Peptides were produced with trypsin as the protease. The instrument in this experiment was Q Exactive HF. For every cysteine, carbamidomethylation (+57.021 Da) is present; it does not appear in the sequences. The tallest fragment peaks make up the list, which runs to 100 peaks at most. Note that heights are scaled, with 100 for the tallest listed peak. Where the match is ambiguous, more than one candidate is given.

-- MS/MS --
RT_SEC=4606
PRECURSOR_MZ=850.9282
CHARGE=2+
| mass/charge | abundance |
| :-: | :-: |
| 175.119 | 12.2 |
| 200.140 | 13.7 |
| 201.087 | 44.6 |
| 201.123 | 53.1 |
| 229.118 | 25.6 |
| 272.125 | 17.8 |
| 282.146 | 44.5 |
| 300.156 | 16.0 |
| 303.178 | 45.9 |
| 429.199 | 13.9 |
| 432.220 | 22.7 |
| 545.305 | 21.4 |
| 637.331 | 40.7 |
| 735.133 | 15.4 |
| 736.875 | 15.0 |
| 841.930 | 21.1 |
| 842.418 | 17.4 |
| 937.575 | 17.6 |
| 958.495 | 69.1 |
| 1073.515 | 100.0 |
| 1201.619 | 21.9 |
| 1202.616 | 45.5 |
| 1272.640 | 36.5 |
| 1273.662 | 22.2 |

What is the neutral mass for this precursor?
Taking the proton mass 1.00728 off the m/z and then multiplying by 2 gives 1699.842 Da.

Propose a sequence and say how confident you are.
EVAEAKDGEQVLEQR [near certain, 99%]

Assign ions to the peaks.
y1 (175.12), internal-AK (200.14), internal-AE (201.09), a2 (201.12), b2 (229.12), internal-AEA (272.13), b3-H2O (282.15), b3 (300.16), y2 (303.18), b4 (429.20), y3 (432.22), y4 (545.31), y13(2+) (736.88), p-H2O(2+) (841.93), p-NH3(2+) (842.42), y8 (958.50), y9 (1073.52), y10 (1201.62)

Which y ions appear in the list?
y1, y2, y3, y4, y8, y9, y10 and y13.

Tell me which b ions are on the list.
b2, b3 and b4.

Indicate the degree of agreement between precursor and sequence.
We calculate m/z 850.9261, so the error is +2.4 ppm.

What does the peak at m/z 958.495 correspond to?
The m/z 958.495 peak is y8, meaning the last 8 residues (GEQVLEQR), charge 1+.